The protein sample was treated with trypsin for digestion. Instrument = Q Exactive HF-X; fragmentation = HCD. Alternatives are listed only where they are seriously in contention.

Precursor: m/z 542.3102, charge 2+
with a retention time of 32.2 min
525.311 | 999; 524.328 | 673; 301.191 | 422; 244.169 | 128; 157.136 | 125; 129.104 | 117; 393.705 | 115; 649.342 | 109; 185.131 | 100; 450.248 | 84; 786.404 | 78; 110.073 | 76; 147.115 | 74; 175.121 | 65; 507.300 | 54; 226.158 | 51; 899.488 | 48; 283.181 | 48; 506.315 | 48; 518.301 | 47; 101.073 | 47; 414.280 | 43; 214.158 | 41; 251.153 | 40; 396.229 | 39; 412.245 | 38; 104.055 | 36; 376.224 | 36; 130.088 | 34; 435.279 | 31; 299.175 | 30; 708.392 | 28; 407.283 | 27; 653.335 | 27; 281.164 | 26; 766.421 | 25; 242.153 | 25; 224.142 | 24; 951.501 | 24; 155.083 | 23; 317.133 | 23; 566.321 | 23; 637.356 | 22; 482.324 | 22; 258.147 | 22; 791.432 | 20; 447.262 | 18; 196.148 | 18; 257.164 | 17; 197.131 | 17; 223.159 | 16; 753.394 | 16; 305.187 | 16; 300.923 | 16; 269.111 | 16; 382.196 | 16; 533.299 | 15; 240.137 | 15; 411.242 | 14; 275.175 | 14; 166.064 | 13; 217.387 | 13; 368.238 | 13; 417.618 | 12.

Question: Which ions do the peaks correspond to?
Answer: 101.073: imm. Q | 104.055: imm. M | 110.073: imm. H | 129.104: y1-H2O | 130.088: y1-NH3 | 147.115: y1 | 157.136: a2 | 185.131: b2 | 257.164: y2-H2O | 258.147: y2-NH3 | 275.175: y2 | 376.224: y3 | 382.196: internal LHM | 393.705: y7++ | 407.283: a4 | 435.279: b4 | 447.262: y4 | 450.248: y8++ | 518.301: y5 | 533.299: precursor-H2O++ | 566.321: b5 | 637.356: b6 | 649.342: y6 | 708.392: b7 | 786.404: y7 | 791.432: b8-H2O | 899.488: y8

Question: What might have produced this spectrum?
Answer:
- AILHMAATQK (99%)

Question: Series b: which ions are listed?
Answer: b2, b4, b5, b6 and b7.

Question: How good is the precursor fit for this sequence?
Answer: The expected m/z is 542.3026, making the error +14.0 ppm.

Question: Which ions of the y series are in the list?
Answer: y1, y2, y3, y4, y5, y6, y7 and y8.